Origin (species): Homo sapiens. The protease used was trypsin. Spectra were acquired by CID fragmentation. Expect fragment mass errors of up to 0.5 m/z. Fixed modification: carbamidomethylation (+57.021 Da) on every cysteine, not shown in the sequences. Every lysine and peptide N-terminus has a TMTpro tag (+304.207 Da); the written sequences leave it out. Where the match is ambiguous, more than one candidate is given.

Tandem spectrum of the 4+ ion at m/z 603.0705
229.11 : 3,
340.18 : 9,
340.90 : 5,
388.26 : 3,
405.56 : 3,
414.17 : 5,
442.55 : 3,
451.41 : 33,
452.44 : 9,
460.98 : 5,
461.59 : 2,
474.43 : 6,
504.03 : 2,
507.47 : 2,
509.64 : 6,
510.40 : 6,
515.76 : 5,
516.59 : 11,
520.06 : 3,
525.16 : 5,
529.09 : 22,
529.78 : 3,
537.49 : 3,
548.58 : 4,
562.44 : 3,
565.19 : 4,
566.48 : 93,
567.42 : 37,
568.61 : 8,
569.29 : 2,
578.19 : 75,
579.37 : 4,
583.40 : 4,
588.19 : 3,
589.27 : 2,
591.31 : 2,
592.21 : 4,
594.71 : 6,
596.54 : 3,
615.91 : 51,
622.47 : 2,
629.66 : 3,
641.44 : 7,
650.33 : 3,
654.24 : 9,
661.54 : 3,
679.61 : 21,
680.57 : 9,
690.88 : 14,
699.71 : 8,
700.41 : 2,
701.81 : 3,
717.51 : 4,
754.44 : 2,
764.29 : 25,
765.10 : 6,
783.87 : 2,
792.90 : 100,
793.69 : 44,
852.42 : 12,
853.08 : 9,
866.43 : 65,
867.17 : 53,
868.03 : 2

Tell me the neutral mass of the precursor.
With 1.00728 as the proton mass, (m/z − 1.00728) × 4 = 2408.253 Da.

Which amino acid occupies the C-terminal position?
Lysine, i.e. K.

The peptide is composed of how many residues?
16 residues long.

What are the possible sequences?
  HYAGDVTYSVEGFIDK, probability 99%

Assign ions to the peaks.
y3 2+: 340.18
y1: 451.41
y1 isotope: 452.44
y2: 566.48
y2 isotope: 567.42
y3-H2O: 661.54
y3: 679.61
y3 isotope: 680.57
b10 2+: 699.71
b11 2+: 764.29

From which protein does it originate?
Unconventional myosin-Ig (MYO1G, B0I1T2), residues 519 to 534.

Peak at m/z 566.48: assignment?
m/z 566.48 represents y2, namely the last 2 residues (DK), charge 1+.

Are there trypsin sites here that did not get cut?
None.

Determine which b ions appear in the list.
b10 and b11.